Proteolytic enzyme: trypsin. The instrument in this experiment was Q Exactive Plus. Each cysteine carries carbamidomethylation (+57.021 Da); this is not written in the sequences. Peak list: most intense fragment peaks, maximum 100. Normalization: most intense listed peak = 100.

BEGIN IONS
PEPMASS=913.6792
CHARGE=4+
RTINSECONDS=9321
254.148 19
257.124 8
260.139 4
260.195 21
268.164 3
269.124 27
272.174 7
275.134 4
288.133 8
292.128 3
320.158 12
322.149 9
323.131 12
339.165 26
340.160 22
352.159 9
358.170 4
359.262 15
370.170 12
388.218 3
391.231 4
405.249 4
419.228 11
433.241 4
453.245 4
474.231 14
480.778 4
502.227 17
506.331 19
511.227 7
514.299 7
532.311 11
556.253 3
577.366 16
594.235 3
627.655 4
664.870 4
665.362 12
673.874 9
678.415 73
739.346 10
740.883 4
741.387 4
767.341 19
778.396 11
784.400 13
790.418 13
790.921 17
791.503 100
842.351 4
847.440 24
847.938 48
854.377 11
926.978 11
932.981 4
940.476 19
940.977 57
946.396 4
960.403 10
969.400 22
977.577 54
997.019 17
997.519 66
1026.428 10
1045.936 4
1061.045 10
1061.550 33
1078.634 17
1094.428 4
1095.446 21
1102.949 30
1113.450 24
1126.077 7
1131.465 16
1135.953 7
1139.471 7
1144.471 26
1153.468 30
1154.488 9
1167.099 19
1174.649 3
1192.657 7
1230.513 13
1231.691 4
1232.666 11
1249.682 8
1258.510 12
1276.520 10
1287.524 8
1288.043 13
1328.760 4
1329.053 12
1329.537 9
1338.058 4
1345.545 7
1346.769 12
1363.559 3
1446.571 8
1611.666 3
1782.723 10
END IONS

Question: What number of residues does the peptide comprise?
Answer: 34 residues.

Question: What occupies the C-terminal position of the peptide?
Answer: Lysine, i.e. K.

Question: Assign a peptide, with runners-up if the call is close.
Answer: [-17.0265]-QLNYQHSDGSYSTFGNHGGGNTPGNTWLTAFVLK (0.99)

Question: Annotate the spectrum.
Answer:
260.20	y2
359.26	y3
506.33	y4
577.37	y5
678.42	y6
791.50	y7
977.58	y8
1078.63	y9
1192.66	y10
1249.68	y11
673.87	y12++
339.17	b3
502.23	b4
767.34	b6
854.38	b7
969.40	b8
1026.43	b9
1113.45	b10
1276.52	b11
1363.56	b12
1611.67	b14
1782.72	b16
960.40	b17++
1045.94	b20++
1102.95	b21++
1153.47	b22++
1230.51	b24++
1287.52	b25++
1338.06	b26++
480.78	y8-NH3++
1174.65	y10-H2O
1231.69	y11-H2O
1232.67	y11-NH3
664.87	y12-H2O++
665.36	y12-NH3++
926.98	y18-NH3++
1095.45	b10-H2O
1258.51	b11-H2O
1345.55	b12-H2O
1446.57	b13-H2O
1094.43	b21-NH3++
1144.47	b22-H2O++
1329.05	b26-H2O++
1329.54	b26-NH3++
474.23	a4
739.35	a6
260.14	int. TW-CO
269.12	int. PGN
288.13	int. TW
292.13	int. YQ
320.16	int. TAF
370.17	int. GNTP
419.23	int. TAFV
433.24	int. LTAF

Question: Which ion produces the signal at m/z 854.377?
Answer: At m/z 854.377: b7, corresponding to the first 7 residues (QLNYQHS), charge 1+.

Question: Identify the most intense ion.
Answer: It is y7 at m/z 791.503: the last 7 residues (LTAFVLK), charge 1+.

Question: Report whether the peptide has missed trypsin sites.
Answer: It has none.

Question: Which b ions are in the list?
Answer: b3, b4, b6, b7, b8, b9, b10, b11, b12, b14, b16, b17, b20, b21, b22, b24, b25 and b26.